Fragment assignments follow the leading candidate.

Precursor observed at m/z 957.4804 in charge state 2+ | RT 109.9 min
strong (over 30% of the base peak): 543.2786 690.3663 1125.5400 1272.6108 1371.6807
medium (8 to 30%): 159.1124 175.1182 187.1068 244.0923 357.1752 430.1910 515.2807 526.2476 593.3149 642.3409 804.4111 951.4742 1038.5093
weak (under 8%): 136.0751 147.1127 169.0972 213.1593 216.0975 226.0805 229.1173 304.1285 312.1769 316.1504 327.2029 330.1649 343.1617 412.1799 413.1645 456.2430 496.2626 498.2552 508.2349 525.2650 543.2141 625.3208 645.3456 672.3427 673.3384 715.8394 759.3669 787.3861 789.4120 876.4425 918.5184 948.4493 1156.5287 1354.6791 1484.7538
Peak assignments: 175.1182 [y1]; 312.1769 [y2]; 496.2626 [y4]; 593.3149 [y5]; 690.3663 [y6]; 804.4111 [y7]; 951.4742 [y8]; 1038.5093 [y9]; 1125.5400 [y10]; 1272.6108 [y11]; 1371.6807 [y12]; 1484.7538 [y13]; 187.1068 [b2]; 316.1504 [b3]; 430.1910 [b4]; 543.2786 [b5]; 642.3409 [b6]; 789.4120 [b7]; 876.4425 [b8]; 673.3384 [y6-NH3]; 787.3861 [y7-NH3]; 169.0972 [b2-H2O]; 412.1799 [b4-H2O]; 413.1645 [b4-NH3]; 525.2650 [b5-H2O]; 526.2476 [b5-NH3]; 625.3208 [b6-NH3]; 159.1124 [a2]; 515.2807 [a5]; 213.1593 [int IV]; 216.0975 [int EN-CO]; 226.0805 [int EN-H2O]; 229.1173 [int VE]; 244.0923 [int EN]; 327.2029 [int NIV]; 343.1617 [int VEN]; 357.1752 [int ENI]; 456.2430 [int VENI]
What it could be: {"SVENIVFSSFNPPPSHR": "99%"}
PTMs: none
Intensity explained: 92%
Backbone bonds with an ion: 14 of 16
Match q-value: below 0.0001

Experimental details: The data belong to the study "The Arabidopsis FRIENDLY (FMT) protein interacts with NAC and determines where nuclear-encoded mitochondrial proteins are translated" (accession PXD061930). Species of origin: Arabidopsis thaliana. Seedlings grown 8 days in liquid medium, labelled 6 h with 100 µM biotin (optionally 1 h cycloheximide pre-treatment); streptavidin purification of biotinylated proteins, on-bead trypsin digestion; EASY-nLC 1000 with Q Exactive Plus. The sample: material: seedlings; time: 8 days growth, 6 h biotin labelling; medium: liquid medium; extract: streptavidin-purified biotinylated proteins, on-bead trypsin digest. Proteins were digested with trypsin. Data were collected on Q Exactive Plus.